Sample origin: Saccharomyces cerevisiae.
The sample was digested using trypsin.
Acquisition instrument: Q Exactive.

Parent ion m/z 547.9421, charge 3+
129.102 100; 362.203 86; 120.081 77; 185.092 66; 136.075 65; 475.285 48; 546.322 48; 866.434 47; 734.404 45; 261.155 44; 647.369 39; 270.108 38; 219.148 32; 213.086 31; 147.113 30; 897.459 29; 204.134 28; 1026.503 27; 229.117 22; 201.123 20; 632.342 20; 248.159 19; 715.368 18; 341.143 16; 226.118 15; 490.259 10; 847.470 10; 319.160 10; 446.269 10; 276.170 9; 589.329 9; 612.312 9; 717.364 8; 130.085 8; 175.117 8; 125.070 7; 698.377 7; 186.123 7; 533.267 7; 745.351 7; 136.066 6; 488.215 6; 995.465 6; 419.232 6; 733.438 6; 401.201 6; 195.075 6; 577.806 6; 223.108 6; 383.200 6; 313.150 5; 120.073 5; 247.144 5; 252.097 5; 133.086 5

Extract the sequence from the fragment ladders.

Precursor: m/z 547.9421; charge: 3+; neutral mass: 1640.804 Da.

y series read C-terminus first; origin at water plus a proton (19.018):
y1 147.113: +128.095 = K
y2 204.134: +57.021 = G
y3 261.155: +57.021 = G
y4 362.203: +101.048 = T
y5 475.285: +113.082 = L/I
y6 546.322: +71.037 = A
y7 647.369: +101.047 = T
y8 734.404: +87.035 = S
y9 897.459: +163.055 = Y
y10 1026.503: +129.044 = E
How far from the last y ion to MH+? 615.31 = a stretch of undetermined residues

The b series is read from the N-terminus and starts from a proton (1.007):
b2 213.086: +212.079 = maybe D + P; order not shown
b3 270.108: +57.022 = G
b4 341.143: +71.035 = A
b5 488.215: +147.072 = F
b7 745.351: +257.136 = maybe A + W, or E + K, or R + T; order not shown

Given the precursor mass, the b ion at 488.215 and the y ion at 1026.503 break bonds that are 128.10 apart: K

Together the steps give [212.079 Da]GAFKEYSTALTGGK, with each open stretch written as its mass. L is written for L/I.

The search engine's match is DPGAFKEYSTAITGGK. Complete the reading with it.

- DP: calculated 212.080, observed 212.079
Calculated mass 1640.805 Da; observed 1640.804 Da.

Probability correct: 0.99
Matched peaks: 120.081 immonium F, 129.102 y1-H2O, 130.085 y1-NH3, 136.075 immonium Y, 147.113 y1, 185.092 a2, 186.123 y2-H2O, 195.075 b2-H2O, 204.134 y2, 213.086 b2, 226.118 internal-PGA, 252.097 b3-H2O, 261.155 y3, 270.108 b3, 276.170 internal-FK, 313.150 a4, 341.143 b4, 362.203 y4, 475.285 y5, 488.215 b5, 546.322 y6, 577.806 y11++, 647.369 y7, 715.368 y14++, 734.404 y8, 745.351 b7, 897.459 y9, 1026.503 y10